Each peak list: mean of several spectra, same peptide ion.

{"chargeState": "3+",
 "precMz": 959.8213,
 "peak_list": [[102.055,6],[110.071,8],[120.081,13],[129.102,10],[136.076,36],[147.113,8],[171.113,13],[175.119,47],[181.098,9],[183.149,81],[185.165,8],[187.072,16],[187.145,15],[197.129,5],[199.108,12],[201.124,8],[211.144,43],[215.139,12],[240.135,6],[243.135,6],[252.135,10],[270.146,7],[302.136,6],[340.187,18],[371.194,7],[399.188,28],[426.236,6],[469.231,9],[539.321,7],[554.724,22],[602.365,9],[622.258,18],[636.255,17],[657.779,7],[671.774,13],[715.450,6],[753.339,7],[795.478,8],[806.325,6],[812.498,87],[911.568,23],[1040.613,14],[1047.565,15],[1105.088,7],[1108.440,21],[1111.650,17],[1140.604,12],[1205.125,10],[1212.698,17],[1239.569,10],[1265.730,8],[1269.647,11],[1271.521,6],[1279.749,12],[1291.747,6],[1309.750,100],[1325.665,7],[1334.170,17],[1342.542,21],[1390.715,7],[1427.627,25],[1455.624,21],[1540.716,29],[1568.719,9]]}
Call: PLEEEADTSNYALIPTAEVPLTNLVR with a sodium ion in place of a proton (+21.982 Da); the site is not settled
Assignment confidence: high, 99%
Next best: n/a
Protein match: Serine--tRNA ligase (serS, P0A8L1)
Position in protein: 222-247
Protein's organism: Escherichia coli
Interpreted peaks:
- imm(E), 102.055
- imm(Y), 136.076
- int. PT-CO, 171.113
- y1, 175.119
- int. PT-H2O, 181.098
- a2, 183.149
- int. LT-CO, 187.145
- int. VP, 197.129
- int. PT, 199.108
- b2, 211.144
- int. LT, 215.139
- int. LE, 243.135
- int. PTA-H2O, 252.135
- int. PTA, 270.146
- int. TAE, 302.136
- b3, 340.187
- int. PTAE, 399.188
- int. PLTN, 426.236
- b4, 469.231
- int. PLTNL, 539.321
- y5, 602.365
- y6, 715.450
- y7-NH3, 795.478
- b7, 806.325
- y7, 812.498
- y8, 911.568
- y9, 1040.613
- y20²⁺, 1105.088
- b10, 1108.440
- y10, 1111.650
- y21²⁺, 1140.604
- y22²⁺, 1205.125
- y11, 1212.698
- y23²⁺, 1269.647
- b11, 1271.521
- y12-H2O, 1291.747
- y12, 1309.750
- y24-NH3²⁺, 1325.665
- y24²⁺, 1334.170
- b12, 1342.542
- y25²⁺, 1390.715
- a13, 1427.627
- b13, 1455.624
- a14, 1540.716
- b14, 1568.719

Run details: Species of origin: Escherichia coli. The fragmentation method was HCD.